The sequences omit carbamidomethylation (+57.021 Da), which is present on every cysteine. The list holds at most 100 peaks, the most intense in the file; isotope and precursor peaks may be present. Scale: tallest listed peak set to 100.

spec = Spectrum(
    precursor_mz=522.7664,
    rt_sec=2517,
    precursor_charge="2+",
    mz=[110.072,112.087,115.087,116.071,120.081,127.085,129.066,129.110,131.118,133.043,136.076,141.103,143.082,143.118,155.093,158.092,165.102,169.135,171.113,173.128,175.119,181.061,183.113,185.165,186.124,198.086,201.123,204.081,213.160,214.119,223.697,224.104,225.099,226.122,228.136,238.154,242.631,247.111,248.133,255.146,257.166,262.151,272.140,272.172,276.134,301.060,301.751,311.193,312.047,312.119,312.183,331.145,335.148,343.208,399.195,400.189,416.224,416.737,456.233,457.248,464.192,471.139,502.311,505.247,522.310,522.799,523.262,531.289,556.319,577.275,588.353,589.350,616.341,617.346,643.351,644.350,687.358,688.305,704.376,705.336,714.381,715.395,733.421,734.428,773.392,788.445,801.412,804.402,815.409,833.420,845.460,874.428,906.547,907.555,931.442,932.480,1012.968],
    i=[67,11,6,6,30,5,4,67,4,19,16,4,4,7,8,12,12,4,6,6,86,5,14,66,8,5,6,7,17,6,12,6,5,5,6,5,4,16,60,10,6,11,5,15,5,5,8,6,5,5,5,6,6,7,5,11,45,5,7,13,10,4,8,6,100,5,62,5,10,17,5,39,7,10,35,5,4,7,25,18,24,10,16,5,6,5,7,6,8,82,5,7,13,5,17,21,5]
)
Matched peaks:
175.119 y1
643.351 y6
714.381 y7
133.043 C(cam) immonium
931.442 y9
272.172 y2
457.248 y4
158.092 y1-NH3
112.087 R-NH3 immonium
556.319 y5
255.146 y2-NH3
874.428 y8
343.208 y3
143.118 a2
171.113 b2
331.145 b3
644.350 y6 isotope
Likeliest peptide: LGCASVNAPR
Conf.: 99%
Formula: C42H73N15O14S
Share of listed intensity explained: 20%
Bonds covered: 9 of 9
Protein: Rab GTPase-activating protein 1 (RABGAP1, Q9Y3P9)
Protein positions: 153-162
Taxon: Homo sapiens
Termini: one end was not made by the enzyme
Stretches of unproven order: none

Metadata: Material from Homo sapiens was analysed. Sample details: material: brain tissue, entorhinal cortex; clinical group: Alzheimer's disease (Braak stage III-IV); extract: NAS-d3 chemical acetylation, unenriched peptides (global proteome and acetylome). Digestion was done with trypsin. The instrument in this experiment was Q Exactive HF; ions were fragmented by HCD.